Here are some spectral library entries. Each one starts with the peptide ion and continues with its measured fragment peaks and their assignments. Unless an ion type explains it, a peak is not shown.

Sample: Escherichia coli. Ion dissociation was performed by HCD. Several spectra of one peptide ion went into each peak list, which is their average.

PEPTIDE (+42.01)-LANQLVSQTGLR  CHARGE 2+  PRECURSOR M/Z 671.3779
m/z 101.071, Int. 11 [immonium Q]
m/z 128.107, Int. 41 [a1]
m/z 175.119, Int. 30 [y1]
m/z 199.144, Int. 27 [a2]
m/z 209.128, Int. 45 [b2-H2O]
m/z 227.139, Int. 26 [b2]
m/z 243.109, Int. 20 [internal-NQ]
m/z 341.182, Int. 16 [b3]
m/z 446.274, Int. 11 [y4]
m/z 469.241, Int. 39 [b4]
m/z 574.333, Int. 11 [y5]
m/z 582.324, Int. 27 [b5]
m/z 661.363, Int. 79 [y6]
m/z 662.860, Int. 13 [precursor-NH3++]
m/z 743.404, Int. 22 [y7-NH3]
m/z 760.431, Int. 100 [y7]
m/z 873.515, Int. 58 [y8]
m/z 1001.572, Int. 18 [y9]
m/z 1115.616, Int. 34 [y10]
Confidence: 0.99